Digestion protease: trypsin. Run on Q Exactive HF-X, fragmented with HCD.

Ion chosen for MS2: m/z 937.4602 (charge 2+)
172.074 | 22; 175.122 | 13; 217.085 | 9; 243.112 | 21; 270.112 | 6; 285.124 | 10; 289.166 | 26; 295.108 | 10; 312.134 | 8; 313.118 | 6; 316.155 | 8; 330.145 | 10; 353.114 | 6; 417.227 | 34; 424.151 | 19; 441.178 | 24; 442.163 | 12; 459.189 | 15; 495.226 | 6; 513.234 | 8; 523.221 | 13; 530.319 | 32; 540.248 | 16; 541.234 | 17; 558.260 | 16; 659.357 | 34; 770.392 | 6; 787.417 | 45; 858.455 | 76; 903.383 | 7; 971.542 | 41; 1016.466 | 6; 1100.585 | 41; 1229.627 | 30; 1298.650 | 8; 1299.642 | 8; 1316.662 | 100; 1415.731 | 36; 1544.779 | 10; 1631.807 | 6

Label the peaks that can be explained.
175.122 (y1 +R), 289.166 (y2 +N), 417.227 (y3 +Q), 659.357 (y5 +EL), 787.417 (y6 +Q), 858.455 (y7 +A), 971.542 (y8 +L), 1100.585 (y9 +E), 1229.627 (y10 +E), 1316.662 (y11 +S), 1415.731 (y12 +V), 1544.779 (y13 +E), 1631.807 (y14 +S), 172.074 (b2 +GN), 243.112 (b3 +A), 330.145 (b4 +S), 459.189 (b5 +E), 558.260 (b6 +V), 903.383 (b9 +SEE), 1016.466 (b10 +L), 770.392 (y6-NH3), 1298.650 (y11-H2O), 1299.642 (y11-NH3), 312.134 (b4-H2O), 313.118 (b4-NH3), 441.178 (b5-H2O), 442.163 (b5-NH3), 540.248 (b6-H2O), 541.234 (b6-NH3), 217.085 (int SE), 316.155 (int SEV)

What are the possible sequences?
GNASEVSEELAQELQNR [secure, 99%]

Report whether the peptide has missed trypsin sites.
There are none.